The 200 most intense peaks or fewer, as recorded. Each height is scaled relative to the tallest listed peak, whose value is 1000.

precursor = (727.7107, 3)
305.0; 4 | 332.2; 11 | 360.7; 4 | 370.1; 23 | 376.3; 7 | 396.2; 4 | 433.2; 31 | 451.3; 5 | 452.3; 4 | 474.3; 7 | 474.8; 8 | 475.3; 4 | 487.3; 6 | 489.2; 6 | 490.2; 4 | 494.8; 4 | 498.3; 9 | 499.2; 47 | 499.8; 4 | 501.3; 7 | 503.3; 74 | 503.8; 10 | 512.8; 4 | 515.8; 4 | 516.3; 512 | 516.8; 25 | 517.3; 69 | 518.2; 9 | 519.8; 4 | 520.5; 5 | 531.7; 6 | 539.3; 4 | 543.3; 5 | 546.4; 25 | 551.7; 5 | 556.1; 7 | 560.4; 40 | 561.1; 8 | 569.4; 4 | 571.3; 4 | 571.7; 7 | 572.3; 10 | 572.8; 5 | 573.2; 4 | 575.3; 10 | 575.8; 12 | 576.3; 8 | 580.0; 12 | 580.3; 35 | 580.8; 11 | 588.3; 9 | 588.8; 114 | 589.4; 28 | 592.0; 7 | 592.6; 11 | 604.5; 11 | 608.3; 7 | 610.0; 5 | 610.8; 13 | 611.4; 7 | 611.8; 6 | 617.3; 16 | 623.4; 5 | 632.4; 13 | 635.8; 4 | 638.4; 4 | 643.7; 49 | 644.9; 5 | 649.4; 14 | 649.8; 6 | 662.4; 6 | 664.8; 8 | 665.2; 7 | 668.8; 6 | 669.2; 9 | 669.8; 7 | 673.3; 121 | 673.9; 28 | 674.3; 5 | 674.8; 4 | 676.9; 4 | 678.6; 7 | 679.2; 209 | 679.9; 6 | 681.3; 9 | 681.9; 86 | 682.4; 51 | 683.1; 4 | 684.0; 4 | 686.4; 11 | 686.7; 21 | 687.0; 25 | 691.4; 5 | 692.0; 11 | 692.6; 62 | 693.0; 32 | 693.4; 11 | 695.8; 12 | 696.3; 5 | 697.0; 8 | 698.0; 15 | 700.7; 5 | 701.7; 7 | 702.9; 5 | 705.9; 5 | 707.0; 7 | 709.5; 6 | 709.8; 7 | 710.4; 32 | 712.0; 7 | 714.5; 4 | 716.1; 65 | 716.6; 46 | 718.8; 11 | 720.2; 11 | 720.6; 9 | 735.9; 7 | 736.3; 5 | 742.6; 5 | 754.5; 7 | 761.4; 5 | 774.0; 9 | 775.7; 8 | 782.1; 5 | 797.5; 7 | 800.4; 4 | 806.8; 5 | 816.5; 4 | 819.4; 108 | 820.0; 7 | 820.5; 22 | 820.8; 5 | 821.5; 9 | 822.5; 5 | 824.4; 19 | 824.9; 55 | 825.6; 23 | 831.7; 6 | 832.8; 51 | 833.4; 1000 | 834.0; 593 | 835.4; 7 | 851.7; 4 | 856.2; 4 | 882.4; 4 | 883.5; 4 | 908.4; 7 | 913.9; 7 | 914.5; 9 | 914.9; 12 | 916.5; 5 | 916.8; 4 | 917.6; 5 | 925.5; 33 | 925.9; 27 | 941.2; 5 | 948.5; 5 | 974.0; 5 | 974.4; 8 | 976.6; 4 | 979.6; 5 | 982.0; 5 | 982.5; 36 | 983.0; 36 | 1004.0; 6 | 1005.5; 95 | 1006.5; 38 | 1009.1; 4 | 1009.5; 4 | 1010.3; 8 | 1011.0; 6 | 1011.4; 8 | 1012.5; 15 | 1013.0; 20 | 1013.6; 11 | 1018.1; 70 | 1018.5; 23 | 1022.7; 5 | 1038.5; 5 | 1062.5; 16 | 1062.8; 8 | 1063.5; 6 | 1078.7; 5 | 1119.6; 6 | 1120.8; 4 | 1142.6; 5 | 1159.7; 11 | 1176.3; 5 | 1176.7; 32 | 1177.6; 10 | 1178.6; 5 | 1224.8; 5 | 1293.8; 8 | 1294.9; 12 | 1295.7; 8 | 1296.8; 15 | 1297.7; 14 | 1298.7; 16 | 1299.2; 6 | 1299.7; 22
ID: [TMTpro]-DANDVWGNGK[TMTpro]PSNAQ (99%)
Mods: a TMTpro tag on the N-terminus and a TMTpro tag on K10
Calculated mass: 2180.1107 Da
Share of listed intensity explained: 43%
Bonds covered: 6 of 14
Protein match: Neutral metalloproteinase (KY5_0630c, A0A291Q2C1)
Observed mass: 2180.110 Da
Termini: one end was not made by the enzyme
Order not shown by the fragments: D1-V5, W6-G7, N8-K10, P11-S12
Interpreted peaks: 516.3 = y5, 560.4 = y8^2, 681.9 = y10^2, 819.4 = b5, 833.4 = b10^2, 925.5 = b12^2, 982.5 = b13^2, 1018.1 = b14^2, 499.2 = y5-NH3, 588.8 = y9^2 or b8^2, 673.3 = y10-H2O^2 or y10-NH3^2, 1005.5 = b6 or y7

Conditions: Sample organism: Streptomyces formicae. Conditions of this sample: material: whole-cell biomass; medium: SFM agar; time: 5 days growth. enzyme=trypsin. Instrument used: Orbitrap Eclipse. Fragmentation used: CID. Fragments were measured at unit resolution, so match them within 0.5 m/z.